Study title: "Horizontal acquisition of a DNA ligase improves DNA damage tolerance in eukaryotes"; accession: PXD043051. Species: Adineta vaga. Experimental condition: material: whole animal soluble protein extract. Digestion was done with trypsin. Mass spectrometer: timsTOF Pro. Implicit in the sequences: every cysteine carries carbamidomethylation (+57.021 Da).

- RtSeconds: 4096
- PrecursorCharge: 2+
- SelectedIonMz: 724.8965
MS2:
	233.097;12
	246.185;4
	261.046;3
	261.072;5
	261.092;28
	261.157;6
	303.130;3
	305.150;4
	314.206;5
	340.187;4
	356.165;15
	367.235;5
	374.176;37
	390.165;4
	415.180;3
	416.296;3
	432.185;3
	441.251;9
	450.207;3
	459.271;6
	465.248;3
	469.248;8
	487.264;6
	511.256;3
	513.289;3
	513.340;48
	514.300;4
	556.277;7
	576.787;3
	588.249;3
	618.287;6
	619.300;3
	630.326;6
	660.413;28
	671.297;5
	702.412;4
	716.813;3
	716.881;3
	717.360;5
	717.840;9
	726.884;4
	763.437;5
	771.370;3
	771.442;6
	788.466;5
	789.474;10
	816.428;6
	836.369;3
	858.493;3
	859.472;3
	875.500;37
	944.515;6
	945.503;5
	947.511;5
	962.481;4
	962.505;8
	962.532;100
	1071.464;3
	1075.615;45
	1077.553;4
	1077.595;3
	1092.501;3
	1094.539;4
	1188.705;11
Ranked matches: {"EMLVSTQFPAVVK": "65%", "EMLVTSQFPAVVK": "30%"}
Neutral mass: 1447.778 Da
Annotation, assuming the first: {"233.10": "a2", "246.19": "y2", "261.09": "b2", "356.17": "b3-H2O", "367.24": "internal PAVV", "374.18": "b3", "513.34": "y5", "660.41": "y6", "771.37": "b7-H2O", "771.44": "y7-NH3", "788.47": "y7", "1075.62": "y10", "1188.71": "y11"}